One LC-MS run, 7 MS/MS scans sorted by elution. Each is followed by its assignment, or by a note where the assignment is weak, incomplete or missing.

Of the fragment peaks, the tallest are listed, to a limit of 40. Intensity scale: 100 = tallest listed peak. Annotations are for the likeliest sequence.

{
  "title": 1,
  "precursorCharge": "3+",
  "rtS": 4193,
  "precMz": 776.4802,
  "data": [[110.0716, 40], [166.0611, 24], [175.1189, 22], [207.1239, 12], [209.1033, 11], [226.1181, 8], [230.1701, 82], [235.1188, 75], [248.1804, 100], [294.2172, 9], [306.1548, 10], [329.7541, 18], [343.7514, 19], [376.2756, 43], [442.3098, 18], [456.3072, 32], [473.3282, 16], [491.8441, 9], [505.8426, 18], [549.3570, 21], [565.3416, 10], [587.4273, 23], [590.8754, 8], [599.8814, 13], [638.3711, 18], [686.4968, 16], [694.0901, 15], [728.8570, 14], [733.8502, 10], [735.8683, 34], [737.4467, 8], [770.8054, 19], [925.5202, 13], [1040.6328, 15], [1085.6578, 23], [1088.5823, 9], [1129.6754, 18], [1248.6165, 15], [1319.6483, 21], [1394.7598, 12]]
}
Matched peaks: no assignments
Suggested sequence: no peptide assigned

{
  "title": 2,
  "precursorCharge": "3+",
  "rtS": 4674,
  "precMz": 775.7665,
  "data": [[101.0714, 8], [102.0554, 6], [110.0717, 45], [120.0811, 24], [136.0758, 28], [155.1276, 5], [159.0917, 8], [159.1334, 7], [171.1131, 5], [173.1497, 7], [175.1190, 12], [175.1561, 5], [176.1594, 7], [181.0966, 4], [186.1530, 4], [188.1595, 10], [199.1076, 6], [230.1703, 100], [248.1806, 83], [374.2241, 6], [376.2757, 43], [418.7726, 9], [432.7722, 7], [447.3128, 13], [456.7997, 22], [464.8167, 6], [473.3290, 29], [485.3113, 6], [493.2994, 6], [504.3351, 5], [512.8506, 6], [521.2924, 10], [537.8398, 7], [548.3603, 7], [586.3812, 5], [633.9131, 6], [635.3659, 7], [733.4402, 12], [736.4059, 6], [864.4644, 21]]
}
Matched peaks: no assignments
Suggested sequence: no peptide assigned

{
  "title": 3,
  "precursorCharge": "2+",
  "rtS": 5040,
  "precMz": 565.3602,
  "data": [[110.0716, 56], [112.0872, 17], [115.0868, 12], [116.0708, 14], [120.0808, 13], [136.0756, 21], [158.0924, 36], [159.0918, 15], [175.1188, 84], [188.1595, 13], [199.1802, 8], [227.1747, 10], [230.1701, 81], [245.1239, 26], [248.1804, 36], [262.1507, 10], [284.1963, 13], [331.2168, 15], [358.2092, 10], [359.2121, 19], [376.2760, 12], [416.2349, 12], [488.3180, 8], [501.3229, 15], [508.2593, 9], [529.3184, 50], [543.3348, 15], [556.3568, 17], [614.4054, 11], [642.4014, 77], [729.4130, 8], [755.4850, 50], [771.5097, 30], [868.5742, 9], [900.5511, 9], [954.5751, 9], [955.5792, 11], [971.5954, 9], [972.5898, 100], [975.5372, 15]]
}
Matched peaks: y1 = 175.1188 | y2 = 262.1507 | y4 = 488.3180 | y7 = 771.5097 | b1 = 359.2121 | b2 = 416.2349 | b3 = 529.3184 | b4 = 642.4014 | b5 = 755.4850 | b6 = 868.5742 | y1-NH3 = 158.0924 | y2-NH3 = 245.1239 | y3-NH3 = 358.2092 | a1 = 331.2168 | a3 = 501.3229 | a4 = 614.4054 | p-H2O++ = 556.3568 | LL-CO internal = 199.1802 | LL internal = 227.1747 | GLL internal = 284.1963 | imm. R-NH3 = 112.0872 | whole tag = 230.1701
Suggested sequence: (tmt)-EGLLLLSR
Reliability: secure
Bond coverage: 7 of 7; Protein: Inter-alpha-trypsin inhibitor heavy chain H4 (ITIH4, Q3T052); Taxon: Bos taurus; Order not shown by the fragments: none

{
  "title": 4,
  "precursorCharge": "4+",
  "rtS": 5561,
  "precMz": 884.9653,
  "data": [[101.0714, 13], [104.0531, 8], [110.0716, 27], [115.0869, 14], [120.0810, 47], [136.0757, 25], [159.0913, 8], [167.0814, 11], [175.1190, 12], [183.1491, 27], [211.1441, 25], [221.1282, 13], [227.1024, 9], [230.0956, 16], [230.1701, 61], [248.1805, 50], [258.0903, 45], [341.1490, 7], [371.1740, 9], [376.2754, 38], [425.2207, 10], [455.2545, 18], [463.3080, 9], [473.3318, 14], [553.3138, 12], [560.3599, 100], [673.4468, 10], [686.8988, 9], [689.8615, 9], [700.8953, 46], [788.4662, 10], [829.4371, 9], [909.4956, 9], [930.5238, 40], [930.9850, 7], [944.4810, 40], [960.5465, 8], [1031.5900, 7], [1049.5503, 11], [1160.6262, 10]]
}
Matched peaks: y1 = 376.2754 | y2 = 463.3080 | y3 = 560.3599 | y4 = 673.4468 | y6 = 930.5238 | b11++ = 700.8953 | b13++ = 829.4371 | b15++ = 944.4810 | b17++ = 1049.5503 | PL-CO internal = 183.1491 | PL internal = 211.1441 | EP internal = 227.1024 | PC(cam)-CO internal = 230.0956 | PC(cam) internal = 258.0903 | PC(cam)I internal = 371.1740 | imm. Q = 101.0714 | imm. M = 104.0531 | imm. F = 120.0810 | whole tag = 230.1701
Suggested sequence: (tmt)-SILRPSQFGGQPC(cam)TEPLMTFQPC(cam)IPSK(tmt) via the M+2 peak
Reliability: probable
Bond coverage: 9 of 26; Protein: Complement component C6 (C6, Q29RU4); Taxon: Bos taurus; Order not shown by the fragments: S1-Q11, P12-C13, T14-E15, P16-L17, M18-Q21, P22-C23

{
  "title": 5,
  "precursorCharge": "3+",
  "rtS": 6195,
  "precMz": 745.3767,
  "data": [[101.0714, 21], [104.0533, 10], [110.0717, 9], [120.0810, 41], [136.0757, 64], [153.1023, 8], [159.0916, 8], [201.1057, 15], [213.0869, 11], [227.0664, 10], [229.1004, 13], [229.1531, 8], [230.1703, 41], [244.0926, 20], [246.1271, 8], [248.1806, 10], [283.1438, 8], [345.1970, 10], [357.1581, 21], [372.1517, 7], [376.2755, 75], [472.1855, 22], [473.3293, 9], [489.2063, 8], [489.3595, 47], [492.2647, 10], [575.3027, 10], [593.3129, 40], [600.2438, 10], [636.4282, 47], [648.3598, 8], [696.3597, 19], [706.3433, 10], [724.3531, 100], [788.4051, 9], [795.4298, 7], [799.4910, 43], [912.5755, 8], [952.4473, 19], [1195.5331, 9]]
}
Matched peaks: y6 = 788.4051 | b4 = 648.3598 | b5 = 795.4298 | imm. Q = 101.0714 | imm. M = 104.0533 | imm. F = 120.0810 | imm. Y = 136.0757 | imm. W = 159.0916 | whole tag = 230.1703
Suggested sequence: (tmt)-MVTSFYPDYIAVEWQR
Reliability: uncertain

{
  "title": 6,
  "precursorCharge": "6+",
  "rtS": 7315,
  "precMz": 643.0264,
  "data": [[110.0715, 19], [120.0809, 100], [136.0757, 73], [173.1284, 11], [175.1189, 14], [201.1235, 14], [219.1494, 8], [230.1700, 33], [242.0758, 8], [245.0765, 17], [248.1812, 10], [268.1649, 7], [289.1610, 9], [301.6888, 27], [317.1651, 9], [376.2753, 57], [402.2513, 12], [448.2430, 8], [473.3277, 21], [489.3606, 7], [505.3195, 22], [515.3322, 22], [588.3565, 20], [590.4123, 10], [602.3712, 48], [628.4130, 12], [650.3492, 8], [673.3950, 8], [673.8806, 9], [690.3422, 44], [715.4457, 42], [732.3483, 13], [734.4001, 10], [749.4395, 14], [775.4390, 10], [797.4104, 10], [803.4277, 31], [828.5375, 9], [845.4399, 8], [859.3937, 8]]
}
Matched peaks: y1 = 376.2753 | y2 = 505.3195 | y3 = 602.3712 | y3++ = 301.6888 | y4 = 749.4395 | b2 = 448.2430 | b5 = 690.3422 | b6 = 803.4277 | y10-NH3++ = 673.8806 | TV-CO internal = 173.1284 | TV internal = 201.1235 | DE internal = 245.0765 | imm. H = 110.0715 | imm. F = 120.0809 | whole tag = 230.1700
Suggested sequence: (tmt)-SMQGGLVGSDETVALTAFVVIALHHGLAVFPEK(tmt) via the M+1 peak
Reliability: uncertain

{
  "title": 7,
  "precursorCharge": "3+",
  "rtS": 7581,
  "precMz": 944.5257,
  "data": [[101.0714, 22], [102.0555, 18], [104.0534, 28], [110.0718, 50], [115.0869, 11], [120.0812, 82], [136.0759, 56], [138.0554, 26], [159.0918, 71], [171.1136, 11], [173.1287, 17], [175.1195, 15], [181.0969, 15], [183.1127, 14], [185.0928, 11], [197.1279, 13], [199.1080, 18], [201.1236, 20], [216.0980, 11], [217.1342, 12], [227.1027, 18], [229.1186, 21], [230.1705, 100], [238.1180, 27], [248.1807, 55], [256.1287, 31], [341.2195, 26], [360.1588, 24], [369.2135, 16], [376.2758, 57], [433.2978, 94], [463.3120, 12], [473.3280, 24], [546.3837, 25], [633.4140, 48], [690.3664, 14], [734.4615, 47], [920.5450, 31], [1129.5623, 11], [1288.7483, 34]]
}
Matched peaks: y1 = 376.2758 | y2 = 433.2978 | y3 = 546.3837 | y4 = 633.4140 | y5 = 734.4615 | y6 = 920.5450 | y10 = 1288.7483 | b2 = 229.1186 | b3 = 360.1588 | b10 = 1129.5623 | a2 = 201.1236 | GL internal = 171.1136 | PT-H2O internal = 181.0969 | VP internal = 197.1279 | PT internal = 199.1080 | PTG-H2O internal = 238.1180 | PTG internal = 256.1287 | NLL internal = 341.2195 | PTGL internal = 369.2135 | imm. M = 104.0534 | imm. W = 159.0918 | whole tag = 230.1705
Suggested sequence: LDMLDLSNNLLTTVPTGLWTSLGK(tmt)
Reliability: probable
Bond coverage: 10 of 23; Protein: Leucine rich alpha-2-glycoprotein 1 (LRG1, A0AAA9TBW3); Taxon: Bos taurus; Order not shown by the fragments: L1-D2, L4-L10, L11-V14, P15-L18

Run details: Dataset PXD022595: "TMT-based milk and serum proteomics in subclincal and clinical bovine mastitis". Sample species: Bos taurus. Naturally occurring bovine mastitis was studied by quantifying milk and serum proteome changes in healthy cows, cows with subclinical mastitis and cows with clinical mastitis. Samples from individual cows were TMT sixplex labelled together with a pooled internal standard and analysed by shotgun LC-MS/MS; these runs are the serum sets. BCA protein assay; 35 µg protein reduced (DTT), alkylated (IAA), acetone-precipitated, trypsin-digested; TMT sixplex labelling with pooled internal standard; DDA LC-MS/MS on Q Exactive. Conditions of this sample: material: serum. Protein cleavage by trypsin. Spectra from Q Exactive.